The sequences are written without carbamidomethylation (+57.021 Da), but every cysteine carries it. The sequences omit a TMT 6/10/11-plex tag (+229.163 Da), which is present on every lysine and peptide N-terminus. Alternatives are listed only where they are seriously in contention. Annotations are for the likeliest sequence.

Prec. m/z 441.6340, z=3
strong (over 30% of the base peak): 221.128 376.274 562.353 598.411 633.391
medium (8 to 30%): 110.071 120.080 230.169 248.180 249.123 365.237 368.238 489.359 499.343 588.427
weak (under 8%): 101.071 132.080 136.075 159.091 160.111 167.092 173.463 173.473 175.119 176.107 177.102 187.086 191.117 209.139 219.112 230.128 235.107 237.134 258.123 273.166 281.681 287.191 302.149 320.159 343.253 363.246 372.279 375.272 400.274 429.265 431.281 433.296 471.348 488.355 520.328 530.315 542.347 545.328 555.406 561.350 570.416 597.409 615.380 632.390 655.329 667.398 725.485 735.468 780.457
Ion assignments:
376.274 y1+
489.359 y2+
588.427 y3+
725.485 y4+
363.246 y4++
287.191 b1+
400.274 b2+
499.343 b3+
598.411 b4+
735.468 b5+
368.238 b5++
570.416 y3-H2O+
372.279 a2+
471.348 a3+
110.071 immonium H
230.169 intact tag
Putative peptide: GLVVHVLK [secure]
Modified residues: only the fixed ones; Calculated monoisotopic mass: 1321.8851 Da; Intensity explained: 37%; Bonds covered: 7 of 7; Organism: Chaetomium thermophilum; Precursor neutral mass: 1321.880 Da; Residues whose order the peaks leave open: none

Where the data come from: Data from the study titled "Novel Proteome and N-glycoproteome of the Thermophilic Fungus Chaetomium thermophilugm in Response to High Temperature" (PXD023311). The sample was taken from Thermochaetoides thermophila. Conditions of this sample: strain: CGMCC 3.17990; material: mycelium; medium: CCM medium; time: 3 days growth; temperature: 30, 50 and 55 °C mixed in one TMT set; fraction: 13. Digestion: trypsin. These are HCD spectra acquired on Q Exactive Plus.